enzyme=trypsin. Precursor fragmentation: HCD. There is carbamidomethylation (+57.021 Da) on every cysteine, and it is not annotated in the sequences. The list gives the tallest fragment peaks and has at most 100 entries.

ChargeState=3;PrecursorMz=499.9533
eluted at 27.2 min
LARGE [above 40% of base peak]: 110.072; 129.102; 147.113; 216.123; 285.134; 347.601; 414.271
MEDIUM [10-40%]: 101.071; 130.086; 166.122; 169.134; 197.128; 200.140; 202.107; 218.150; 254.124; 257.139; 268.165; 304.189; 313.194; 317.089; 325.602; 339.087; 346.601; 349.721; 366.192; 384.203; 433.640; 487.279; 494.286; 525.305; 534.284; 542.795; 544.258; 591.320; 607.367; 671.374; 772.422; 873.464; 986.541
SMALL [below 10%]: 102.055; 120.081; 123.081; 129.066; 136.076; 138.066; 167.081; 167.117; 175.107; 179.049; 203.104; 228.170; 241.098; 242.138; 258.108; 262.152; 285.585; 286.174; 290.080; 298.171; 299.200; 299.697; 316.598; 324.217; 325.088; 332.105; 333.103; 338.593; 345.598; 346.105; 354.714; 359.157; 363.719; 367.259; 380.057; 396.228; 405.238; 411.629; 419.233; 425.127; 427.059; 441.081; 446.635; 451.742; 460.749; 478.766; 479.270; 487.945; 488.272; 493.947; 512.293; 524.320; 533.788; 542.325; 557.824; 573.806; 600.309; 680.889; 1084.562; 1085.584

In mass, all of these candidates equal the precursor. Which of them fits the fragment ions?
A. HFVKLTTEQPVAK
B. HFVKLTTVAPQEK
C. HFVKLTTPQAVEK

Final answer: A, HFVKLTTEQPVAK. Count the b and y ions that match: 20 for A, 13 for B and 13 for C.

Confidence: 99%
Peak labels: {"110.072": "imm. H", "129.102": "y1-H2O", "285.134": "b2", "414.271": "y4", "147.113": "y1", "218.150": "y2", "130.086": "y1-NH3", "257.139": "a2", "772.422": "y7", "169.134": "int(PV-CO)", "873.464": "y8", "304.189": "b5-H2O^2", "542.795": "b9^2", "384.203": "b3", "671.374": "y6", "366.192": "b3-H2O", "591.320": "b10^2", "313.194": "b5^2", "494.286": "precursor-NH3^3", "525.305": "y5-NH3", "268.165": "int(PVA)", "197.128": "int(PV)", "200.140": "y2-H2O", "101.071": "imm. Q", "607.367": "y11^2", "534.284": "b9-NH3^2", "986.541": "y9", "493.947": "precursor-H2O^3", "533.788": "b9-H2O^2", "354.714": "b6-H2O^2", "542.325": "y5", "512.293": "b4", "120.081": "imm. F", "680.889": "y12^2", "1084.562": "b9", "102.055": "imm. E", "478.766": "b8^2", "363.719": "b6^2", "203.104": "int(TT)", "258.108": "int(EQ)", "557.824": "y10^2", "228.170": "int(VK)", "359.157": "int(TEQ)", "405.238": "b7-H2O^2", "175.107": "int(TT-CO)"}